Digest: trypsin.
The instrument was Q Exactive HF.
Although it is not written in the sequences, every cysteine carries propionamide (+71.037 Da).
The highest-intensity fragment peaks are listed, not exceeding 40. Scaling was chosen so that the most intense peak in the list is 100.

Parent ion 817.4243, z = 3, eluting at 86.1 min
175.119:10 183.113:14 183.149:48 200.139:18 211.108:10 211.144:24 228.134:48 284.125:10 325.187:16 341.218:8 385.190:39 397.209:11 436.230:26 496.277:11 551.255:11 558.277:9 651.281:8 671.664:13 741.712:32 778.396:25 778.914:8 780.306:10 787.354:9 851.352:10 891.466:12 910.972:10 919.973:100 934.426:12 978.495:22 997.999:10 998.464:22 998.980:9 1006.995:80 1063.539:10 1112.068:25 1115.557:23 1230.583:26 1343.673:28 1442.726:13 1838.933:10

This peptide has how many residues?
It contains 21 residues.

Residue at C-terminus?
R, arginine.

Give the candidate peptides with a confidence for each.
* INPICPADLVIDHSIQVDFNR | very strong, 99%

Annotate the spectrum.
{"175.119": "y1", "436.230": "y3", "551.255": "y4", "891.466": "y7", "978.495": "y8", "1115.557": "y9", "558.277": "y9++", "1230.583": "y10", "1343.673": "y11", "1442.726": "y12", "1838.933": "y16", "919.973": "y16++", "1006.995": "y17++", "1063.539": "y18++", "1112.068": "y19++", "741.712": "y19+++", "228.134": "b2", "325.187": "b3", "910.972": "y16-H2O++", "997.999": "y17-H2O++", "211.108": "b2-NH3", "200.139": "a2", "183.149": "int(PI-CO)", "211.144": "int(PI)", "284.125": "int(PAD)", "341.218": "int(IQV)", "385.190": "int(PIC)", "397.209": "int(PADL)", "496.277": "int(PADLV)"}